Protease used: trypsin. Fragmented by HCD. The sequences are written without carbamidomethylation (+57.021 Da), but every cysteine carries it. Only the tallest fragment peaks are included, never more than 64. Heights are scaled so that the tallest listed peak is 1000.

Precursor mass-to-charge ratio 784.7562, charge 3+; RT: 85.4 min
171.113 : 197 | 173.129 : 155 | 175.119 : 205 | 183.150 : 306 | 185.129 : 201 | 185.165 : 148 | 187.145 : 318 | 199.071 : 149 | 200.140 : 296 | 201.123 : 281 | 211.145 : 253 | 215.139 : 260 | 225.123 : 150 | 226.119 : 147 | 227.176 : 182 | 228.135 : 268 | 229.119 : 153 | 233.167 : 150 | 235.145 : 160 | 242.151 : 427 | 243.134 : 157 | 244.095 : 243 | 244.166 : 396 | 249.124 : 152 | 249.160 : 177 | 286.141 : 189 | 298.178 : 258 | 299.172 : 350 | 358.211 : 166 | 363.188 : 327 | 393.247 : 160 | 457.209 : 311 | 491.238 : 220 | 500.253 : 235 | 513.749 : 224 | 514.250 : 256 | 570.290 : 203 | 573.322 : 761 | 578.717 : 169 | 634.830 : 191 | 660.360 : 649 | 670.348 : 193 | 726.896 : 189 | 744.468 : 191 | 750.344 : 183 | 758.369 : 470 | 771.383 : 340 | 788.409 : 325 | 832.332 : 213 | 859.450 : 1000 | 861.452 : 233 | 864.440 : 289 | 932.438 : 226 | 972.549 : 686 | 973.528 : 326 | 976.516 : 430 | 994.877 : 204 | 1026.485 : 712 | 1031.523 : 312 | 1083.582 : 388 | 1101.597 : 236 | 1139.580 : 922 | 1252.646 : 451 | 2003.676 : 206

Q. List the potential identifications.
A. YPSEHIADLLIQLAQSPLSEK, confident

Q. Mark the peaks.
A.
ion	m/z
y3	363.188
y5	573.322
y6	660.360
y7	788.409
y8	859.450
y9	972.549
b8(2+)	457.209
b9	1026.485
b9(2+)	513.749
b10	1139.580
b10(2+)	570.290
b11	1252.646
y7-NH3	771.383
y10-NH3	1083.582
internal SPL	298.178
b9(2+) 13C	514.250

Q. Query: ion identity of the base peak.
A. The peak at m/z 859.450 belongs to y8, i.e. the last 8 residues (AQSPLSEK), charge 1+.

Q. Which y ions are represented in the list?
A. y3, y5, y6, y7, y8 and y9.